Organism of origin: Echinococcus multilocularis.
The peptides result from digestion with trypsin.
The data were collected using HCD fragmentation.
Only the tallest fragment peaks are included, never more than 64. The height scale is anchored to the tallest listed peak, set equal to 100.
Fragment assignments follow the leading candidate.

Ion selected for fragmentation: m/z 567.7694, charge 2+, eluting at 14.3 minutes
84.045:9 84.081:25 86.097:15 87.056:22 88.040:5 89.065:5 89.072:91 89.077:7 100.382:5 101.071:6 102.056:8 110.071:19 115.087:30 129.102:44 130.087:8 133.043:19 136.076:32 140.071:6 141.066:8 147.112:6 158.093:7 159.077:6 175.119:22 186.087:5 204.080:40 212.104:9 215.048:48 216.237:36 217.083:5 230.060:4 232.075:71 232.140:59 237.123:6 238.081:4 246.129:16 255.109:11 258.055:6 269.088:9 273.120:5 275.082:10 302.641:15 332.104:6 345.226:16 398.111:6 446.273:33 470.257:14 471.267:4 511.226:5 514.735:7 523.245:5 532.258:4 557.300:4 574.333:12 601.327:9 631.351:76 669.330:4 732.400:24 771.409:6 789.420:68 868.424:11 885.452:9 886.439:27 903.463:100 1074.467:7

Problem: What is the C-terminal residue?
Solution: Arginine, symbol R.

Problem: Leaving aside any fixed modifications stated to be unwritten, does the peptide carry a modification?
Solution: Yes; carbamidomethylation on C2.

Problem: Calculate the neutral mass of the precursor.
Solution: By the relation M = (m/z − 1.00728) × 2, M is 1133.524 Da.

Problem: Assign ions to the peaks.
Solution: 175.119 -> y1; 232.140 -> y2; 345.226 -> y3; 446.273 -> y4; 574.333 -> y5; 631.351 -> y6; 732.400 -> y7; 789.420 -> y8; 903.463 -> y9; 232.075 -> b2; 158.093 -> y1-17; 557.300 -> y5-17; 771.409 -> y8-18; 885.452 -> y9-18; 886.439 -> y9-17; 523.245 -> y10-18^2; 204.080 -> a2; 141.066 -> int(GT-18); 159.077 -> int(GT); 186.087 -> int(GQ); 255.109 -> int(NGT-18); 273.120 -> int(NGT); 275.082 -> int(C(+57.02)N); 332.104 -> int(C(+57.02)NG); 84.045 -> Imm-Q-17; 86.097 -> Imm-L/I; 87.056 -> Imm-N; 101.071 -> Imm-Q; 133.043 -> Imm-C(cam)

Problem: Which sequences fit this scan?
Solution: AC(+57.02)NGTGQTIGR
Est. probability: 99%

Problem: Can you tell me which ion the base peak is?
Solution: m/z: 903.463 | Ion: y9 | Description: the last 9 residues (NGTGQTIGR), charge 1+